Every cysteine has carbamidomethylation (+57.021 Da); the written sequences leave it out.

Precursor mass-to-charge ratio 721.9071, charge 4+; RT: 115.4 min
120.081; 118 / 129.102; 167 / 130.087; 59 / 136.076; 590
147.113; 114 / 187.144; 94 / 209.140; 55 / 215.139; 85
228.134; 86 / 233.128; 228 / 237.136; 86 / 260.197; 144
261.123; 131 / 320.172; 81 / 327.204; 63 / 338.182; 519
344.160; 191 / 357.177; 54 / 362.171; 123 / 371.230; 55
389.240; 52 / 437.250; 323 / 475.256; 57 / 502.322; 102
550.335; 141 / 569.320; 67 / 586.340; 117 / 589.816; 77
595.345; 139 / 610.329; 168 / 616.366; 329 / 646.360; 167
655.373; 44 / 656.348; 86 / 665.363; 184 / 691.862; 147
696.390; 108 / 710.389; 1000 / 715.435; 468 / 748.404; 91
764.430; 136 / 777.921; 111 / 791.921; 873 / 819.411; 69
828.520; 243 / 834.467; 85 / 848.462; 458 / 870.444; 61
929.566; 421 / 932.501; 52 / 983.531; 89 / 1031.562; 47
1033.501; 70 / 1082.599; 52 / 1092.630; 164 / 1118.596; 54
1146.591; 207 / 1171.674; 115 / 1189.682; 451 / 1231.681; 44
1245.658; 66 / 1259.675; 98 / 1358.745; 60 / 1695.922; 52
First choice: SLHVLDVSGNRLQYLPYTLVNLELK (prob. 99%)
Chemical formula: C132H214N34O38 | Error: +4.7 ppm | Cleavages seen: 19 of 24 | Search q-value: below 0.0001 | Protein's organism: Trichoplusia ni
Peaks accounted for: y1-H2O 129.10 | y1-NH3 130.09 | imm(Y) 136.08 | y1 147.11 | internal TL-CO 187.14 | internal HV-CO 209.14 | internal TL 215.14 | internal NL 228.13 | internal PY-CO 233.13 | internal HV 237.14 | y2 260.20 | internal PY 261.12 | b3-H2O 320.17 | internal LVN 327.20 | b3 338.18 | internal PYT-H2O 344.16 | internal NLE 357.18 | internal PYT 362.17 | y3-H2O 371.23 | y3 389.24 | b4 437.25 | internal LPYT 475.26 | y4 502.32 | b5 550.34 | y10-H2O(2+) 586.34 | b11(2+) 589.82 | y10(2+) 595.35 | y5 616.37 | b12(2+) 646.36 | b6 665.36 | b13(2+) 710.39 | y6 715.44 | b7 764.43 | b14(2+) 791.92 | y7 828.52 | b15(2+) 848.46 | y8 929.57 | y9 1092.63 | y10-H2O 1171.67 | y10 1189.68 | b15 1695.92

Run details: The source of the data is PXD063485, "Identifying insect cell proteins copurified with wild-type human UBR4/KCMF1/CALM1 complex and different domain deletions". The sample under study is from Trichoplusia ni. The sample: strain: High Five cells; material: purified recombinant human UBR4/KCMF1/CALM1 complex with copurified insect proteins; extract: HisTrap affinity and size-exclusion purification. Digestion protease: trypsin. Instrument: Orbitrap Exploris 480, HCD.